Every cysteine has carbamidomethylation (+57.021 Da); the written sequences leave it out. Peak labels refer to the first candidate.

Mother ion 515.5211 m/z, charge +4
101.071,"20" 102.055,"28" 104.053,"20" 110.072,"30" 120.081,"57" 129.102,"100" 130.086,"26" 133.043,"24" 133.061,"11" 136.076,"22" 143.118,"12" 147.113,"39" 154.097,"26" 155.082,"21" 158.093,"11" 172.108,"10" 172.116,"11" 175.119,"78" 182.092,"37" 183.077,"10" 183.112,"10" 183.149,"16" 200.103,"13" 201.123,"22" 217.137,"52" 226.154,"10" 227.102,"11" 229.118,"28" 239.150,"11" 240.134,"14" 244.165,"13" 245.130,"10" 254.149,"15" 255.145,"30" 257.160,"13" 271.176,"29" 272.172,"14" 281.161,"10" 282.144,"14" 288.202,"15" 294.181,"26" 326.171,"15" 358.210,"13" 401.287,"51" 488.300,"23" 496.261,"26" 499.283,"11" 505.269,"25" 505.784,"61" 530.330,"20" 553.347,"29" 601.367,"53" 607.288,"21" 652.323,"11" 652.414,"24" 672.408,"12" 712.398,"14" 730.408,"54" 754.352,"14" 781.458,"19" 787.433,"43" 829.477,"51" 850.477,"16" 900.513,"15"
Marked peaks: {"y1": 147.113, "y2": 294.181, "y4": 496.261, "b2": 257.160, "b3": 358.210, "b9^2": 505.269, "y1-H2O": 129.102, "y1-NH3": 130.086, "y5-NH3": 607.288, "b2-H2O": 239.150, "b2-NH3": 240.134, "b2-H2O^2": 120.081, "Q immonium": 101.071, "E immonium": 102.055, "M immonium": 104.053}
Possible peptides:
1) KQTPKPEEAPIDTQAMFK | 0.90
Calculated mass: 2058.0456 Da | Intensity explained: 28% | Cleavages seen: 6 of 17 | From protein: glutamine--tRNA ligase (NCU07926, Q7S9Z2) | Position in protein: 79-96 | Taxon: Neurospora crassa | Stretches of unproven order: K1-Q2, P4-A9, P10-Q14, A15-M16

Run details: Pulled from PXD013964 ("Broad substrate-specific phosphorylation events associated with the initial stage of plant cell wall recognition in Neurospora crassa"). The sample under study is from Neurospora crassa. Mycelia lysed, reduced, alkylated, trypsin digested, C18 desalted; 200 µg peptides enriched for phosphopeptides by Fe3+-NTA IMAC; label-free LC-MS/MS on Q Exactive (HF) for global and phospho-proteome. Sample details: strain: FGSC 2489; genotype: wild type; medium: Vogel's salts, pre-grown on 2% sucrose; treatment: glucomannodextrins; dose: 2 mM; time: 2 minute. The peptides come from proteins digested with trypsin.